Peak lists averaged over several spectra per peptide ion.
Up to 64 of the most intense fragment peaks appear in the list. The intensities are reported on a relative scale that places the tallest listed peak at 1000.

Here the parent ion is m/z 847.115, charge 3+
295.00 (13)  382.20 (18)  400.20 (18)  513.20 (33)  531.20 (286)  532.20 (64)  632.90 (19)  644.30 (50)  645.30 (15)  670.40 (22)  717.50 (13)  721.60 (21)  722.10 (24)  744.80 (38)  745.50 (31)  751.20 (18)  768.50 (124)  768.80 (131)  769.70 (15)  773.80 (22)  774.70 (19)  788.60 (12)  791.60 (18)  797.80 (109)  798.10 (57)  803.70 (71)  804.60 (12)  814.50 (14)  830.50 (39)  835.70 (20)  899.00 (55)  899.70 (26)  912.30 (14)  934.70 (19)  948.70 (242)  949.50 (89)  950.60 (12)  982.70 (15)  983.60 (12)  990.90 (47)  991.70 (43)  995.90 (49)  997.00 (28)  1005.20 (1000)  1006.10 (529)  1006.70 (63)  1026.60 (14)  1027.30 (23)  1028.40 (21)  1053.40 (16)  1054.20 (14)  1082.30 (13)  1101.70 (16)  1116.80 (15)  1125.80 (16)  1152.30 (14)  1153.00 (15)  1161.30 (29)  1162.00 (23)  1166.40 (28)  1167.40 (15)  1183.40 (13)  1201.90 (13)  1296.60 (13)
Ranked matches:
  HAEFLAQDDGVIHLLHVLPGSASL	0.99
Mods: none
Molecular formula: C115H179N31O34
Calculated monoisotopic mass: 2538.3231 Da
Share of listed intensity explained: 54%
Backbone bonds with an ion: 7 of 23
Order not shown by the fragments: H1-D9, G10-L14, P19-A22, S23-L24
What each peak is: 513.20 -> y6-H2O; 531.20 -> y6; 532.20 -> y6 13C; 644.30 -> y7; 645.30 -> y7 13C; 768.50 -> b22-H2O+++; 773.80 -> b14++; 797.80 -> b23-NH3+++ or b23-H2O+++; 830.50 -> b15++; 899.00 -> b16++; 948.70 -> b17++; 1005.20 -> b18++; 1027.30 -> b9; 1161.30 -> b22++

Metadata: Sample species: Escherichia coli. Spectra were acquired by CID fragmentation. Fragments were measured at unit resolution, so match them within 0.5 m/z.